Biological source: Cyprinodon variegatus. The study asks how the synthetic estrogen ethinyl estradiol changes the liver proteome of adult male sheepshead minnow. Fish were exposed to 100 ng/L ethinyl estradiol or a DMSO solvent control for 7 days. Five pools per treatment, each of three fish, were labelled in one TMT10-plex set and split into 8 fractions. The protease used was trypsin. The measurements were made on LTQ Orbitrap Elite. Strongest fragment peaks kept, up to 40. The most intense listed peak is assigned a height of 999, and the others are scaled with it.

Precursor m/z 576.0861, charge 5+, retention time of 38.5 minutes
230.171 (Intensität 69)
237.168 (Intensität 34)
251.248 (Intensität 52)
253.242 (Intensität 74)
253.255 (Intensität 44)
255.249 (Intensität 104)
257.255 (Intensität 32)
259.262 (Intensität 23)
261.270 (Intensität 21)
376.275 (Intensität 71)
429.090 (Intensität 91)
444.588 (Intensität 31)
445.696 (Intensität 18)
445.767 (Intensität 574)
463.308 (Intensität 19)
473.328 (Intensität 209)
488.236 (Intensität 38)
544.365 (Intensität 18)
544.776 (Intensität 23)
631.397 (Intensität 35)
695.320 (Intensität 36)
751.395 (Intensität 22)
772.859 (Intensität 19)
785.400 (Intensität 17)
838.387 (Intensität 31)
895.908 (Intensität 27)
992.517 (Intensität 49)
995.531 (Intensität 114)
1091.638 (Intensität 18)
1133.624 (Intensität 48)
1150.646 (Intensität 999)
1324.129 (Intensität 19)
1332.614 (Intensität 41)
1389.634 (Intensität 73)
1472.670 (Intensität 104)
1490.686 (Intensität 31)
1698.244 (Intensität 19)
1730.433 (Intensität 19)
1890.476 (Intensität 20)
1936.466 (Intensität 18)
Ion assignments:
473.328  y2
1472.670  b12-H2O
1389.634  b11
376.275  y1
230.171  whole tag
1332.614  b10
695.320  b11(2+)
631.397  y4
237.168  y2(2+)
838.387  b14(2+)
1490.686  b12
544.365  y3
785.400  b5
Rank 1: [TMT6plex]-SHTTEHGHTDGTANNNVDQSAPK[TMT6plex] (0.90)
Modified residues: a TMT 6/10/11-plex tag on the N-terminus and a TMT 6/10/11-plex tag on K23
Molecular formula: C112[13C]8H188N36[15N]2O44
Precursor mass error: +3.1 ppm
Backbone bonds with an ion: 9 of 22
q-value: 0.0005
Neutral mass: 2875.394 Da
Order not fixed by the main ion series: S1-E5, H6-D10, A13-N14, N15-Q19